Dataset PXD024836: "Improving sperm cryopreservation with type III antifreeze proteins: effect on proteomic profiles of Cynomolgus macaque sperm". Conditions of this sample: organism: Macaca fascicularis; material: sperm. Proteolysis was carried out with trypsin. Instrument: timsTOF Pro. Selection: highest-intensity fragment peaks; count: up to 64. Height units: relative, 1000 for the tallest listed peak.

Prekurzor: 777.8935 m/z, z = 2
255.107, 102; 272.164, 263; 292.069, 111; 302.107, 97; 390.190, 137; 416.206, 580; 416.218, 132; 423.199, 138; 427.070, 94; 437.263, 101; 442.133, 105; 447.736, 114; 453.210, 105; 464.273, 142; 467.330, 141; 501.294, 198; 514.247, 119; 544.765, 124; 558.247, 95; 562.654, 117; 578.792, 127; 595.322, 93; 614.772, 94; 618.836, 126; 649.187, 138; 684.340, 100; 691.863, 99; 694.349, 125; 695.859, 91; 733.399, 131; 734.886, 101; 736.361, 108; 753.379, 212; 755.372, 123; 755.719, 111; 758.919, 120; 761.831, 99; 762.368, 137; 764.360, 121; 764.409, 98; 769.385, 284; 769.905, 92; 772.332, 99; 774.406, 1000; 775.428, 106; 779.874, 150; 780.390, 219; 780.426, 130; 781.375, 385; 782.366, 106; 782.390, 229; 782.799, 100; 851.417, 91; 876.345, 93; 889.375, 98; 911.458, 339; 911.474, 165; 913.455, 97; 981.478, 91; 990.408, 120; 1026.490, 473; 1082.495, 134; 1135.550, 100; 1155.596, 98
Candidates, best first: {"SSQLIDHPYLEPR": "85%"}
Chemical formula: C69H107N19O22
Calculated mass: 1553.7838 Da
Precursor error: -7.3 ppm
Matched intensity: 32%
Bonds covered: 4 of 12
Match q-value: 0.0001
Precursor neutral mass: 1553.772 Da
Termini: one end was not made by the enzyme
Order taken from the database: S1-L4, P8-R13
What each peak is:
  774.406 y6
  416.206 b4
  1026.490 y8
  781.375 b7
  911.458 y7
  769.385 precursor-NH3 2+
  753.379 a7